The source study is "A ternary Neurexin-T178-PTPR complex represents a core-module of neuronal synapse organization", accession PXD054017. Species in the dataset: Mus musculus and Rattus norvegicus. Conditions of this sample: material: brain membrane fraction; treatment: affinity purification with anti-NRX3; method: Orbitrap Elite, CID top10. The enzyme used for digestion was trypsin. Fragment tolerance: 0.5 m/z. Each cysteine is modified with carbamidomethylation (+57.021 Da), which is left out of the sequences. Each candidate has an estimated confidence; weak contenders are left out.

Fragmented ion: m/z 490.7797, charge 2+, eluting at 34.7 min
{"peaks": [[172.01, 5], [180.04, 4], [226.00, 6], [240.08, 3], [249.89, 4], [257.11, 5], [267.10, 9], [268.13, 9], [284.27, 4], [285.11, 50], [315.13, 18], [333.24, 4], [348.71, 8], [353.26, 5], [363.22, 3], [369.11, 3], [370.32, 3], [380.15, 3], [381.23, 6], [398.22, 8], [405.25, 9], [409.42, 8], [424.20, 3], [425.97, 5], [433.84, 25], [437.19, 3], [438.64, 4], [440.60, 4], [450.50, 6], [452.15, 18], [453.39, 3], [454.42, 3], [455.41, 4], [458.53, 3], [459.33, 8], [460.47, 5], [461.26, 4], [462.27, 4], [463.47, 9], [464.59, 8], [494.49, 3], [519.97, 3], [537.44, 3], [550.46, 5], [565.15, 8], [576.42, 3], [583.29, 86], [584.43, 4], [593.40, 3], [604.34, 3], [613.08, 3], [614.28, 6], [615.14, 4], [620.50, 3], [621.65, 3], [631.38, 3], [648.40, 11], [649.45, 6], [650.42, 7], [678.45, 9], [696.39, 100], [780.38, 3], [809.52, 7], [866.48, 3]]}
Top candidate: NGLILHT[Formyl]GK
Confidence: 0.85
Elemental formula: C43H73N13O13; Monoisotopic mass: 979.5451 Da; Precursor mass error: -0.2 ppm; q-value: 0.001; Order taken from the database: L5-H6, T7-K9
Annotation:
696.39  y6
583.29  y5
285.11  b3
433.84  y8++
452.15  y4-H2O
315.13  y3-H2O
648.40  b6
267.10  b3-H2O
678.45  y6-H2O
405.25  y7++
398.22  b4
809.52  y7
381.23  b4-NH3
649.45  b6 M+1
172.01  b2
257.11  a3
584.43  y5 M+1
333.24  y3
631.38  b6-NH3
866.48  y8